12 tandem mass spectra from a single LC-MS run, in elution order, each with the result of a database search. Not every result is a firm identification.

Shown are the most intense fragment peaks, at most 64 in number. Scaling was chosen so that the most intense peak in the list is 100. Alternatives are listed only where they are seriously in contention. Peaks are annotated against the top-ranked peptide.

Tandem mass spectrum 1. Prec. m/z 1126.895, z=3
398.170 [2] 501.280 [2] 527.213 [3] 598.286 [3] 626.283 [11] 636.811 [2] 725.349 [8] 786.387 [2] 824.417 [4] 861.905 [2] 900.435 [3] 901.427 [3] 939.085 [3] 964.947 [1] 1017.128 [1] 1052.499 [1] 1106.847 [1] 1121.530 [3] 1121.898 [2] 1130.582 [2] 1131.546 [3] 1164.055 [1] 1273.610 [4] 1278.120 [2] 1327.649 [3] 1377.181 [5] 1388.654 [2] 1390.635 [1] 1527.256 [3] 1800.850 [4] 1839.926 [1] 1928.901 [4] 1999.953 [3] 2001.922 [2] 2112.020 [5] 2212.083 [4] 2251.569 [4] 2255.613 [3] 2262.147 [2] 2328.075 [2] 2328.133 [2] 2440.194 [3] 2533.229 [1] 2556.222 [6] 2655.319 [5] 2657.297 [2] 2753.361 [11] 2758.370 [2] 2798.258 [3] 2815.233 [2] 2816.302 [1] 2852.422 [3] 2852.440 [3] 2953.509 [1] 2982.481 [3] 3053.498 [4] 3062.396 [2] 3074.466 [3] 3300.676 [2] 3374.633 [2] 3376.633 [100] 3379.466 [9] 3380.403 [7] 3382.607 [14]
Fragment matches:
636.81	y(11)^2
786.39	y(14)^2 +IAD
900.44	y(16)^2 +PM
1928.90	y(17) +E
964.95	y(17)^2
1999.95	y(18) +A
2212.08	y(20) +VI
1164.06	y(21)^2 +D
2440.19	y(22) +L
1278.12	y(23)^2 +D
1327.65	y(24)^2 +V
2753.36	y(25) +V
1377.18	y(25)^2
2852.44	y(26) +V
398.17	b(3) +YYA
527.21	b(4) +E
626.28	b(5) +V
725.35	b(6) +V
824.42	b(7) +V
598.29	a(5)
Assignment: YYAEVVVDLDVIAEPMIADPDVNNEDVSKR
ID confidence: 0.90
Other possibilities: nothing close
PTMs: none
Theoretical neutral mass: 3377.6337 Da
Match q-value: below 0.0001
Observed mass: 3377.663 Da
Order not shown by the fragments: Y1-A3, V11-I12, P15-M16, I17-D19, P20-R30

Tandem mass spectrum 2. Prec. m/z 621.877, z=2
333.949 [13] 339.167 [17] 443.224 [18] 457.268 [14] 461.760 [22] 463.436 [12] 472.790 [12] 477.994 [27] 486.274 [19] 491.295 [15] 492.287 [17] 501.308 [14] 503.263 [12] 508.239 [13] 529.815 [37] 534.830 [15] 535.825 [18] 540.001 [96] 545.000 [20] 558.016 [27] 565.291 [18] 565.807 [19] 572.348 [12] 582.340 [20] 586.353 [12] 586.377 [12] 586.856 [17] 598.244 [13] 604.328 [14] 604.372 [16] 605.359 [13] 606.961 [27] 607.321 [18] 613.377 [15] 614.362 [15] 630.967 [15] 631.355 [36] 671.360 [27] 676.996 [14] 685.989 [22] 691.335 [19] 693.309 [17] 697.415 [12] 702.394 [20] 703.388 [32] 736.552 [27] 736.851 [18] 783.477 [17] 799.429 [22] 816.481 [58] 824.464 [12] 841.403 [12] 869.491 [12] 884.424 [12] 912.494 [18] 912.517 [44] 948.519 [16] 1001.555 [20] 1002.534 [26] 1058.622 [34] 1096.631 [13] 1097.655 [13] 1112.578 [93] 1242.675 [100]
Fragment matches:
816.48	y(7)
472.79	y(8)^2 +K
501.31	y(9)^2 +G
1058.62	y(10) +G
529.82	y(10)^2
586.35	y(11)^2 +L
783.48	b(8)
912.52	b(9) +E
492.29	b(10)^2 +A
1096.63	b(11) +I
Assignment: ALGGKDKLEAIK
ID confidence: 0.99
Other possibilities: nothing close
PTMs: none
Theoretical neutral mass: 1241.7343 Da
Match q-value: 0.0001
Observed mass: 1241.739 Da
Order not shown by the fragments: D6-L8

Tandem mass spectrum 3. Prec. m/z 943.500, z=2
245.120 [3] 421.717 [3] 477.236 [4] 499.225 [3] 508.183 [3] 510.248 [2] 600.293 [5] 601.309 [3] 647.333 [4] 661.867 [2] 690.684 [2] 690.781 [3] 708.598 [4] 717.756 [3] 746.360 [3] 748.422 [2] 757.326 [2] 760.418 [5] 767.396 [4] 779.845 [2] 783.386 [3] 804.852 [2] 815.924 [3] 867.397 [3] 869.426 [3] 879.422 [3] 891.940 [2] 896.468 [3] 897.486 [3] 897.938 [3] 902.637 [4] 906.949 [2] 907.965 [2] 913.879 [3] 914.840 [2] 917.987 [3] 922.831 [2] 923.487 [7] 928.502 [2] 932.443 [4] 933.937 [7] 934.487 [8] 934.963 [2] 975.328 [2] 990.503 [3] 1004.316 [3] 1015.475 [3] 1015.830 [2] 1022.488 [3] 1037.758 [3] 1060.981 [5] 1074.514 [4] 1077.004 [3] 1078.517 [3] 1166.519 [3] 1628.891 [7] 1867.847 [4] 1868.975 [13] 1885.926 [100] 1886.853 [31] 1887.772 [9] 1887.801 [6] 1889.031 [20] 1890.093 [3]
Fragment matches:
477.24	y(4)
647.33	y(6) +GL
760.42	y(7) +L
990.50	y(9) +TE
783.39	b(7)
896.47	b(8) +L
934.49	precursor-H2O^2
934.96	precursor-NH3^2
Assignment: EKITSSHLTELGLSDQK
ID confidence: 0.90
Other possibilities: nothing close
PTMs: none
Theoretical neutral mass: 1884.9793 Da
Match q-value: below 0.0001
Observed mass: 1884.985 Da
Order not shown by the fragments: E1-H7, T9-E10, G12-L13, S14-K17

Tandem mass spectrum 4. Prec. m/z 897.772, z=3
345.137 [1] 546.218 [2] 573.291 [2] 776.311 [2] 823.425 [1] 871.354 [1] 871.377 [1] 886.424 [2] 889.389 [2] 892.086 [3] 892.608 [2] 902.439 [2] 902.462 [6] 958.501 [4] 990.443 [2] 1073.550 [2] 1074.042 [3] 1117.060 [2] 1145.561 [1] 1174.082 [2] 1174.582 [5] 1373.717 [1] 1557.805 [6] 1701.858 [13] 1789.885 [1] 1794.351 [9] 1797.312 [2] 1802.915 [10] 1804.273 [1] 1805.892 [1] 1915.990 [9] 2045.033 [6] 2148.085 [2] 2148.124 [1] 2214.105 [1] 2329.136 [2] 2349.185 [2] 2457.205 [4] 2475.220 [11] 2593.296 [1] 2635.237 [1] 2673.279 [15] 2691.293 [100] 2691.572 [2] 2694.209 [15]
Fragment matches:
1373.72	y(12)
1557.81	y(14) +PS
1701.86	y(16) +GS
1802.92	y(17) +T
1915.99	y(18) +L
958.50	y(18)^2
2045.03	y(19) +E
1073.55	y(20)^2 +T
1117.06	y(21)^2 +S
1174.08	y(22)^2 +N
2475.22	y(23) +Q
345.14	b(3) +TDQ
546.22	b(5) +NS
776.31	b(7) +TE
889.39	b(8) +L
990.44	b(9) +T
2329.14	y(22)-H2O
2457.21	y(23)-H2O
871.38	b(8)-H2O
892.09	precursor-NH3^3
2691.29	precursor
1174.58	y(22)^2 iso1
Assignment: TDQNSTELTGSPSNIKEFGIHNSSK
ID confidence: 0.90
Other possibilities: nothing close
PTMs: none
Theoretical neutral mass: 2690.2784 Da
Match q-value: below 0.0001
Observed mass: 2690.294 Da
Order not shown by the fragments: T1-D2, G10-S11, P12-S13, N14-K25

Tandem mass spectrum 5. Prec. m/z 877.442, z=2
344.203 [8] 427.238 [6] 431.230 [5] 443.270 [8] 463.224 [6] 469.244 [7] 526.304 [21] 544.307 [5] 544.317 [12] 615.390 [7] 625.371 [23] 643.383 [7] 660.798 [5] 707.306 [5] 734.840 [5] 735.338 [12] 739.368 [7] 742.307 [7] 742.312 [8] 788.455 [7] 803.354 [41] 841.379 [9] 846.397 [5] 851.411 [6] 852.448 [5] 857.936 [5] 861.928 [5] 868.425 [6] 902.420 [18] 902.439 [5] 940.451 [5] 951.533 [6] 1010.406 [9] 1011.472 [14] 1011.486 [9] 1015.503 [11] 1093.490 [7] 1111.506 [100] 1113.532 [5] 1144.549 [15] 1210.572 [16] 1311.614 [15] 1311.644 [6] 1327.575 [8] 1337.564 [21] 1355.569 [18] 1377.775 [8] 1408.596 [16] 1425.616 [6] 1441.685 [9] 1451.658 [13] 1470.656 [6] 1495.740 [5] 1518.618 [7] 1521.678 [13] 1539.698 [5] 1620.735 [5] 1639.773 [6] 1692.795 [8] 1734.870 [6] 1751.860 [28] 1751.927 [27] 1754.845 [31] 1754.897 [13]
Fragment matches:
1111.51	y(10)
1210.57	y(11) +V
1311.61	y(12) +T
344.20	b(3) +VML
443.27	b(4) +V
544.32	b(5) +T
643.38	b(6) +V
1093.49	y(10)-H2O
526.30	b(5)-H2O
625.37	b(6)-H2O
615.39	a(6)
Assignment: VMLVTVPYDGTSTWGK
ID confidence: 0.90
Other possibilities: nothing close
PTMs: none
Theoretical neutral mass: 1752.8757 Da
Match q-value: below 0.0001
Observed mass: 1752.869 Da
Order not shown by the fragments: V1-L3, P7-K16
Apparently also in the isolation window: ASYTSMTAVVFSDDMK, charge 2, m/z 876.90; its peaks: b(7) 742.31, y(7) 841.38, y(8) 940.45, b(10) 1011.49

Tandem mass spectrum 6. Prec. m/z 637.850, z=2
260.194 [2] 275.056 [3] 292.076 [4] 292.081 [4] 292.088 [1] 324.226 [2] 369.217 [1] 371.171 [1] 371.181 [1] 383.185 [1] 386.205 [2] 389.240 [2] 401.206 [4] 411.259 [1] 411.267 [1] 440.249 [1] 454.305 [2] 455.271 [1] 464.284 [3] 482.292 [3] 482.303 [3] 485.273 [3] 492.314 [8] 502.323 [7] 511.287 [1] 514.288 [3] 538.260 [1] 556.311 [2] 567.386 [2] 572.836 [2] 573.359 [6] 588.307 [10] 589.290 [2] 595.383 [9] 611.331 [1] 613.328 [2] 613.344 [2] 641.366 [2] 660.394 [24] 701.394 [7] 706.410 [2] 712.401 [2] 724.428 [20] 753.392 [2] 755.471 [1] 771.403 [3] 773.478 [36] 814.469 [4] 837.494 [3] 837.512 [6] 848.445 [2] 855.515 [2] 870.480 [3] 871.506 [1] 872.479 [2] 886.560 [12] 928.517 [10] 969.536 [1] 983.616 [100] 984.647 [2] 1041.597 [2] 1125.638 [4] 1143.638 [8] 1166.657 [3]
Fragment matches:
260.19	y(2) +LK
389.24	y(3) +E
502.32	y(4) +L
573.36	y(5) +A
660.39	y(6) +S
773.48	y(7) +I
886.56	y(8) +I
983.62	y(9) +P
492.31	y(9)^2
1143.64	y(10) +C[+57.0215]
292.08	b(2) +MC[+57.0215]
755.47	y(7)-H2O
1125.64	y(10)-H2O
324.23	PII internal
401.21	SALE internal
411.26	PIIS internal
595.38	PIISAL internal
Assignment: MC[+57.0215]PIISALELK
ID confidence: 0.99
Other possibilities: nothing close
PTMs: carbamidomethylation on C2
Theoretical neutral mass: 1273.6774 Da
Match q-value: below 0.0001
Observed mass: 1273.685 Da
Order not shown by the fragments: L10-K11

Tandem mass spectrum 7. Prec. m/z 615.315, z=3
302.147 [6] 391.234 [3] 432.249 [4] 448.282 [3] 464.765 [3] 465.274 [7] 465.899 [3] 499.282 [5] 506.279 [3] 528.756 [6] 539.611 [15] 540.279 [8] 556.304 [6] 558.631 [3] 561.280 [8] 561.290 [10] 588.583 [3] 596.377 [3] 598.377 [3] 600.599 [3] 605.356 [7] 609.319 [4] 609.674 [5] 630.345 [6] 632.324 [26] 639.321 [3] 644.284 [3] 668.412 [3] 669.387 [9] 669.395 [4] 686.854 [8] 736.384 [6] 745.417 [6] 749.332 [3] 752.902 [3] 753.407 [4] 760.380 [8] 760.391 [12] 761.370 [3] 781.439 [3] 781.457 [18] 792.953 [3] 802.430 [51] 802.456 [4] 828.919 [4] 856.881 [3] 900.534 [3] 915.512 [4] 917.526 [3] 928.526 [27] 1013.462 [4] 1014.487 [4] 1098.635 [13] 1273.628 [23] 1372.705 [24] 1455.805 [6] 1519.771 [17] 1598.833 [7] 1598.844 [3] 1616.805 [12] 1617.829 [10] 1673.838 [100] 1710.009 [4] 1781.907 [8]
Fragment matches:
630.35	y(6)
1013.46	y(9) +DHM
1273.63	y(11) +FI
1372.71	y(12) +V
686.85	y(12)^2
1519.77	y(13) +F
760.38	y(13)^2
1616.81	y(14) +P
539.61	y(14)^3
1673.84	y(15) +G
556.30	y(5)-NH3
1598.83	y(14)-H2O
828.92	y(15)-NH3^2
609.32	precursor-H2O^3
Assignment: AVGPFVFIDHMGPSELK
ID confidence: 0.90
Other possibilities: nothing close
PTMs: none
Theoretical neutral mass: 1842.9338 Da
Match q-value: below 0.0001
Observed mass: 1842.923 Da
Order not shown by the fragments: A1-V2, F7-I8, D9-M11, G12-K17

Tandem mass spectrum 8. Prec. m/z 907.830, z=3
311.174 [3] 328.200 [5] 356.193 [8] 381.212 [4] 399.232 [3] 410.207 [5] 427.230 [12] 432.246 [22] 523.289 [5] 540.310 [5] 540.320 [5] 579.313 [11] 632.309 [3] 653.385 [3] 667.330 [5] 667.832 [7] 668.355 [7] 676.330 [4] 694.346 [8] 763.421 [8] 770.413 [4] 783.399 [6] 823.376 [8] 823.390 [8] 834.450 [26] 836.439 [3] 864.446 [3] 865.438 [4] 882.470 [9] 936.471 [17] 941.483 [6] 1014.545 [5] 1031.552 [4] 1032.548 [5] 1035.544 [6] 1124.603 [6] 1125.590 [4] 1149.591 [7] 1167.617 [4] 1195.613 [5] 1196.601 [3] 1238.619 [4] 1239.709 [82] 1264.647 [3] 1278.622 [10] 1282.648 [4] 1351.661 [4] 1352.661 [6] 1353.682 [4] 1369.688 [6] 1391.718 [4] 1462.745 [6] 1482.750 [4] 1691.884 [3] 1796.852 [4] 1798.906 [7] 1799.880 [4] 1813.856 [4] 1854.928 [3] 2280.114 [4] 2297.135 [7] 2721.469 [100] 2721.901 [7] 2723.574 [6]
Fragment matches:
1239.71	y(11)
763.42	b(7)
834.45	b(8) +A
1032.55	b(10) +PT
1195.61	b(11) +Y
1282.65	b(12) +S
1369.69	b(13) +S
1482.75	b(14) +I
1014.55	b(10)-H2O
1264.65	b(12)-H2O
1351.66	b(13)-H2O
1352.66	b(13)-NH3
676.33	b(13)-H2O^2
1167.62	a(11)
2721.47	precursor
Assignment: RFTGTVTAPTYSSIPGALQDILKER
ID confidence: 0.90
Other possibilities: nothing close
PTMs: none
Theoretical neutral mass: 2720.4497 Da
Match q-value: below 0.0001
Observed mass: 2720.468 Da
Order not shown by the fragments: R1-T7, P9-T10, P15-R25

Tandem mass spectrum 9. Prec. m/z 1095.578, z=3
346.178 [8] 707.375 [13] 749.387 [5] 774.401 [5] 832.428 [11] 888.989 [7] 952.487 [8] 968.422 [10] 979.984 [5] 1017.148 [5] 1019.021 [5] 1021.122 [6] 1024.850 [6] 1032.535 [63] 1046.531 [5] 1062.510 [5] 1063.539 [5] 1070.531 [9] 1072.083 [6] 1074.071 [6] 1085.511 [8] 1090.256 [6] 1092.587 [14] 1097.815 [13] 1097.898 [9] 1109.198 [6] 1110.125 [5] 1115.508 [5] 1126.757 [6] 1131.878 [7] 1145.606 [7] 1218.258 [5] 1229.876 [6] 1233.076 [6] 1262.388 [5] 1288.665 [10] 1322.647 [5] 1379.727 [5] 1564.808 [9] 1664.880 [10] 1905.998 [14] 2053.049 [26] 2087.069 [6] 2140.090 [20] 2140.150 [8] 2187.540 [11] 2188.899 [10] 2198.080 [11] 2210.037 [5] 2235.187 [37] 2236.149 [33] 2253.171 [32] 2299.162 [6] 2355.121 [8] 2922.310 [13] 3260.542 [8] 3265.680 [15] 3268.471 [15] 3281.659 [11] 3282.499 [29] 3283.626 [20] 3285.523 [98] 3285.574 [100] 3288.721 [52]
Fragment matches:
707.38	y(6)
1032.54	y(9) +PEV
1145.61	y(10) +L
1379.73	y(12) +FS
1564.81	b(15)
832.43	b(16)^2 +V
888.99	b(17)^2 +I
1906.00	b(18) +E
2053.05	b(19) +F
2140.09	b(20) +S
1070.53	b(20)^2
2253.17	b(21) +L
774.40	b(15)-NH3^2
2235.19	b(21)-H2O
2236.15	b(21)-NH3
Assignment: LKETPTAGNLNNPDVVIEFSLPEVAFENVK
ID confidence: 0.90
Other possibilities: nothing close
PTMs: none
Theoretical neutral mass: 3283.6976 Da
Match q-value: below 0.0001
Observed mass: 3283.712 Da
Order not shown by the fragments: L1-V15, P22-V24, A25-K30

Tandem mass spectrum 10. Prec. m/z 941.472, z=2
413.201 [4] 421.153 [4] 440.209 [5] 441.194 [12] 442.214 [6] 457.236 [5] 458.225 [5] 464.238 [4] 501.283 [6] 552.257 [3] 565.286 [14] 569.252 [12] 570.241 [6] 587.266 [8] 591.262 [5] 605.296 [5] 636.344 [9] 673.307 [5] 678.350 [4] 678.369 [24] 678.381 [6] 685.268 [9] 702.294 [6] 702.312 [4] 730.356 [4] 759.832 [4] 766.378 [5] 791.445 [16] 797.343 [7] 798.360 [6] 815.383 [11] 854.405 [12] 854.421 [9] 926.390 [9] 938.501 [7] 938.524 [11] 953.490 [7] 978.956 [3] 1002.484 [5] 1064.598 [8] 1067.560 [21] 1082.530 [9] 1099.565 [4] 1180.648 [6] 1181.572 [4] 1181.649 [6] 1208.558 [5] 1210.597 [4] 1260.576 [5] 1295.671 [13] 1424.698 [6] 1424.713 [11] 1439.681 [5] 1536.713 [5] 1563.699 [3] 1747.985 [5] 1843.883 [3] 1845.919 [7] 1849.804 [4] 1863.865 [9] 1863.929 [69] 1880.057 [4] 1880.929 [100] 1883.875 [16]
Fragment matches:
464.24	y(4)
565.29	y(5) +T
678.37	y(6) +L
791.45	y(7) +L
938.52	y(8) +F
1067.56	y(9) +E
1180.65	y(10) +L
1295.67	y(11) +D
1424.71	y(12) +E
458.23	b(4)
587.27	b(5) +E
702.29	b(6) +D
815.38	b(7) +L
440.21	b(4)-H2O
441.19	b(4)-NH3
569.25	b(5)-H2O
570.24	b(5)-NH3
685.27	b(6)-NH3
798.36	b(7)-NH3
1181.65	y(10) iso1
Assignment: QSEIEDLEFLLTETSK
ID confidence: 0.99
Other possibilities: nothing close
PTMs: none
Theoretical neutral mass: 1880.9255 Da
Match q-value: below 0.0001
Observed mass: 1880.929 Da
Order not shown by the fragments: Q1-I4, E13-K16

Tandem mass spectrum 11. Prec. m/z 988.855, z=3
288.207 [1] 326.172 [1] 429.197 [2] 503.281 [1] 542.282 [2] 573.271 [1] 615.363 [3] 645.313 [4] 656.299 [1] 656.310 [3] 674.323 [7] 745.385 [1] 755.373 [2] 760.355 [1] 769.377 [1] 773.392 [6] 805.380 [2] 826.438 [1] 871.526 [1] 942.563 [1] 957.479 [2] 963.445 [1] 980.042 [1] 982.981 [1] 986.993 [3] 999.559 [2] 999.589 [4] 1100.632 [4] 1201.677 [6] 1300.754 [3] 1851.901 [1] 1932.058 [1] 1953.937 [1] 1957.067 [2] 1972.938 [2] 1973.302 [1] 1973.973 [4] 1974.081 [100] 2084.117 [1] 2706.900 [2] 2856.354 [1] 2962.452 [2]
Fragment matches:
288.21	y(2) +LR
871.53	y(7)
805.38	b(14)^2
1851.90	b(16) +EL
982.98	b(17)^2 +L
Assignment: IVVFM[+15.9949]NKVDM[+15.9949]VDDAELLELVELELR
ID confidence: 0.60
Other possibilities: nothing close
Observed mass: 2963.543 Da
Apparently also in the isolation window: VAC[+57.0215]ETLVTTGQVVLAGEVK, charge 2, m/z 987.54; its peaks: y(5) 503.28, b(6) 674.32, b(7) 773.39, y(9) 942.56, y(10) 999.59, y(11) 1100.63, y(12) 1201.68, y(13) 1300.75

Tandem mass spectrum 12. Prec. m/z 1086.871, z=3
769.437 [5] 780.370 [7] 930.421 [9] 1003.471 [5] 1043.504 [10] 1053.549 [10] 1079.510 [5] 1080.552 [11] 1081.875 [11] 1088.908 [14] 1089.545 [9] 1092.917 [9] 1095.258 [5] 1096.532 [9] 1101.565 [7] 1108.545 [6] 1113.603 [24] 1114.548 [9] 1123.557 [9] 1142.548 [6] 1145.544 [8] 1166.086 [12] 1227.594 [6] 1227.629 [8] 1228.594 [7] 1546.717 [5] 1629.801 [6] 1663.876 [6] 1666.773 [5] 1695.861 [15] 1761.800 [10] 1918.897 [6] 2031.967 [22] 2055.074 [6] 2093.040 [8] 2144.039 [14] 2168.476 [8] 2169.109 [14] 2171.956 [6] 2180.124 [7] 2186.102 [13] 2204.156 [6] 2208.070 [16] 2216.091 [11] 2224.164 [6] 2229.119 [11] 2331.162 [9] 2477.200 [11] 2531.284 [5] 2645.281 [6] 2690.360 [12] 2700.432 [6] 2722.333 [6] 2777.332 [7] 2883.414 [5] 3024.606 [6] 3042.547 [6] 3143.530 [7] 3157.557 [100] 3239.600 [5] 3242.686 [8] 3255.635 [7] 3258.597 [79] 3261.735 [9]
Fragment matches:
930.42	y(7)
1043.50	y(8) +L
1114.55	y(9) +A
1227.63	y(10) +I
1918.90	b(18)
2031.97	b(19) +I
2216.09	b(21) +IA
1108.55	b(21)^2
1096.53	y(9)-H2O
2093.04	y(19)-H2O
1546.72	b(14)-H2O
1629.80	precursor^2
3258.60	precursor
Assignment: IDNGNDFFKPDLSTPEGAIIALENFYTEK
ID confidence: 0.60
Other possibilities: nothing close
Observed mass: 3257.591 Da

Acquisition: The sample derives from Chryseobacterium nematophagum. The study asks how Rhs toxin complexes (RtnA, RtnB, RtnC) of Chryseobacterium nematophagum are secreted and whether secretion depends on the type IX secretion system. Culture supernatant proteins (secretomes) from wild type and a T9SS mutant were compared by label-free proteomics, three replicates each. The sample: material: culture supernatant (secreted proteins); time: overnight culture; extract: TCA precipitation. Protease used: trypsin. What were the spectra measured on? timsTOF HT.